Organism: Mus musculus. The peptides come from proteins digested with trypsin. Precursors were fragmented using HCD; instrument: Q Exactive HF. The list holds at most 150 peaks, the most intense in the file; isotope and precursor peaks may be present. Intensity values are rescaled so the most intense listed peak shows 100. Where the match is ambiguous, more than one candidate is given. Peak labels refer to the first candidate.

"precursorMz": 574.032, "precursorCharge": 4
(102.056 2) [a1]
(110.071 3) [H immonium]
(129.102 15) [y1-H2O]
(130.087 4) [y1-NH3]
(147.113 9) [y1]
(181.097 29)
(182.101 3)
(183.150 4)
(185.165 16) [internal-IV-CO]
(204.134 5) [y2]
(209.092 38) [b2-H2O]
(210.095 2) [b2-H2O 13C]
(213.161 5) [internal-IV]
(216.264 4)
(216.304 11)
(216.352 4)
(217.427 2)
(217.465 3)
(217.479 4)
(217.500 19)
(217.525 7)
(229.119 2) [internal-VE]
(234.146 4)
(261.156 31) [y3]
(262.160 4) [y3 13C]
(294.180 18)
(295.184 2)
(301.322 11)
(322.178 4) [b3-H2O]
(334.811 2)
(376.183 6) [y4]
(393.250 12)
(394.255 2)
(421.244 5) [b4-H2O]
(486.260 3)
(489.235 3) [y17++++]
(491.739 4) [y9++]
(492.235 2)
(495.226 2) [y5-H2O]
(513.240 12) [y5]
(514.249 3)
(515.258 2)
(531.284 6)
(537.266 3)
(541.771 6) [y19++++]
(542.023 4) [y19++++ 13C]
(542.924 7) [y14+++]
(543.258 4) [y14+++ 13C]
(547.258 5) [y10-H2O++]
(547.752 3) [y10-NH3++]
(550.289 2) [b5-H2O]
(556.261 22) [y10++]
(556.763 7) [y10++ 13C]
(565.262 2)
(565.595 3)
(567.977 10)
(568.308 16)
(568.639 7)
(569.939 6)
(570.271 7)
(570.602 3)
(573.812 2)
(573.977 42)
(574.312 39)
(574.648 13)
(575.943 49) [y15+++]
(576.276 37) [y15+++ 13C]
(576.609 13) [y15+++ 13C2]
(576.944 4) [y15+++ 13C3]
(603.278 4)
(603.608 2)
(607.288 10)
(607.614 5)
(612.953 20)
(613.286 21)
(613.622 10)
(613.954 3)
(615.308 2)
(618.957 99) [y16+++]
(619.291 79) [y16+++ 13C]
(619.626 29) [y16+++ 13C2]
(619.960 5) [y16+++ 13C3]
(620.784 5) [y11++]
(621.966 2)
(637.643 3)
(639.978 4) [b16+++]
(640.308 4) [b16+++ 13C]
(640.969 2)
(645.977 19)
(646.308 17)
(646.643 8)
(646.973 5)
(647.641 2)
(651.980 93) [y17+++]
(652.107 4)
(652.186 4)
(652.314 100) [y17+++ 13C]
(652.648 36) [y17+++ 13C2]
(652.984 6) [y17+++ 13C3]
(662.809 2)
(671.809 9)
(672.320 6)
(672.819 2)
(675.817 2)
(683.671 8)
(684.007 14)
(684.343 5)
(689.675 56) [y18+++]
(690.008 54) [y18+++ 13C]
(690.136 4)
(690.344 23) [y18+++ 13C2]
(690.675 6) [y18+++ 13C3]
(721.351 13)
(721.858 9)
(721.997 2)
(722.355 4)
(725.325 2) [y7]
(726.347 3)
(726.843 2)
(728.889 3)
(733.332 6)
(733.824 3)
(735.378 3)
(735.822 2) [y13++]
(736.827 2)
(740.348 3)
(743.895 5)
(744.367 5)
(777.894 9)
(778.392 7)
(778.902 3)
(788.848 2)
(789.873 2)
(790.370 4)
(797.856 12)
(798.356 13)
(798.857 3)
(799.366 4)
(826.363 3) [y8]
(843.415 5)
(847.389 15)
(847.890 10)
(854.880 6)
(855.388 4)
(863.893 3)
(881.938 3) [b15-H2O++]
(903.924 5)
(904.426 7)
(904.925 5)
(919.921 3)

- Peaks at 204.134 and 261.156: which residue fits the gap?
  The gap comes to 57.022. The residue that fits is glycine (G), residue mass 57.021.

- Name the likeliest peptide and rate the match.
  EPIVEVRTEEERTPN[+0.9840]HDGGK (fairly high)